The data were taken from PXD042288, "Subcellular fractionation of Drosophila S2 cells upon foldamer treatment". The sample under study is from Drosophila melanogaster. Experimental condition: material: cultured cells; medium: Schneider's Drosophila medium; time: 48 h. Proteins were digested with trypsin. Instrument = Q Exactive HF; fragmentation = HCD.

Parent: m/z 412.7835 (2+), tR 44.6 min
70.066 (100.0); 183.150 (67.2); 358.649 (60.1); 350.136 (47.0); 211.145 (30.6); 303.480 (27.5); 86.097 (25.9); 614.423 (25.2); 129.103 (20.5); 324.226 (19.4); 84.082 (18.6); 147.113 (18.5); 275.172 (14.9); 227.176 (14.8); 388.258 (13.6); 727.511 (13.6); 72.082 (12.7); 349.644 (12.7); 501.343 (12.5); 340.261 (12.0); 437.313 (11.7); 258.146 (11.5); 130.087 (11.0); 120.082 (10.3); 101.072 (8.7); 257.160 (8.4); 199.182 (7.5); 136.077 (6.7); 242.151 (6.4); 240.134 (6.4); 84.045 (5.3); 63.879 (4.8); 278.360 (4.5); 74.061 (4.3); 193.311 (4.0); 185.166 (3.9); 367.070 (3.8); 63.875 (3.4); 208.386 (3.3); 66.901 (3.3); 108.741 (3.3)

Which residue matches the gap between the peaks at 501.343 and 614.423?
Observed 113.080, residue mass 113.084, matched to leucine or isoleucine (L/I).

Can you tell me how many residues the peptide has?
7 amino acid residues.

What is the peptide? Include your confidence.
PLLILQK
How sure: very high

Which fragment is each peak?
y1 +K at 147.113, y2 +Q at 275.172, y3 +L at 388.258, y4 +I at 501.343, y5 +L at 614.423, y6 +L at 727.511, b2 +PL at 211.145, b3 +L at 324.226, b4 +I at 437.313, y1-H2O at 129.103, y1-NH3 at 130.087, y2-H2O at 257.160, y2-NH3 at 258.146, a2 at 183.150, internal LL-CO at 199.182, internal LL at 227.176, internal LQ at 242.151, internal LLI at 340.261, P immonium at 70.066, Q-NH3 immonium at 84.045, K-NH3 immonium at 84.082, L/I immonium at 86.097, Q immonium at 101.072

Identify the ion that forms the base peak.
m/z 70.066 is labelled P immonium, which refers to the immonium ion of proline.

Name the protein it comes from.
Endoribonuclease Dcr-2 (Dcr-2, A1ZAW0), residues 1173 to 1179 (shared; other genes: 1).

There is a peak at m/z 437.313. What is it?
The ion observed at m/z 437.313 is b4. It represents the first 4 residues (PLLI), charge 1+.

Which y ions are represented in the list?
y1, y2, y3, y4, y5 and y6.